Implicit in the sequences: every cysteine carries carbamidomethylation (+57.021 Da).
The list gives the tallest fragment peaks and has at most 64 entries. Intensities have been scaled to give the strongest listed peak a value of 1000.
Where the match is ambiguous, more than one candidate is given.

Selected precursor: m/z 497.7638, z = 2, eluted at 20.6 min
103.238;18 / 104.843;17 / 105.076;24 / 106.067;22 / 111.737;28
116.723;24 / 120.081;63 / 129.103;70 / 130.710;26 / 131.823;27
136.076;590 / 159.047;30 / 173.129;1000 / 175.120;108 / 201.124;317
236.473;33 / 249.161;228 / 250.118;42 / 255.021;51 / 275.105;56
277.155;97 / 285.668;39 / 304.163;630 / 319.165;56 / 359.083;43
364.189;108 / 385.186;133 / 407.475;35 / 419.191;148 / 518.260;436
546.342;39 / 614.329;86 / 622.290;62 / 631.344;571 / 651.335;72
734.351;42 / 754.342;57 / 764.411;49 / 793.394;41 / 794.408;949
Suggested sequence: SLYLVDER, 0.99
Calculated monoisotopic mass: 993.5131 Da
Explained intensity: 80%
Cleavages seen: 6 of 7
From protein: TATA box-binding protein-associated factor RNA polymerase I subunit C (TAF1C, Q15572)
Residues: 464-471
Precursor neutral mass: 993.513 Da
Termini: one end was not made by the enzyme
Order not shown by the fragments: S1-L2
Identified fragments: a2 (173.129) | y6 (794.408) | y2 (304.163) | Imm-Y (136.076) | y5 (631.344) | y4 (518.260) | b2 (201.124) | internal LY-CO (249.161) | y3 (419.191) | y1 (175.120) | b3 (364.189) | internal LY (277.155)

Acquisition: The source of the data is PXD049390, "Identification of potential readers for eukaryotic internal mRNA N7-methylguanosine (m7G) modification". Species sampled: Homo sapiens. Experimental condition: strain: HepG2; material: cell lysate; extract: biotinylated RNA probe streptavidin pull-down; fraction: gel band 03. Peptides were generated by digestion with trypsin. Instrument for these spectra: Orbitrap Fusion Lumos.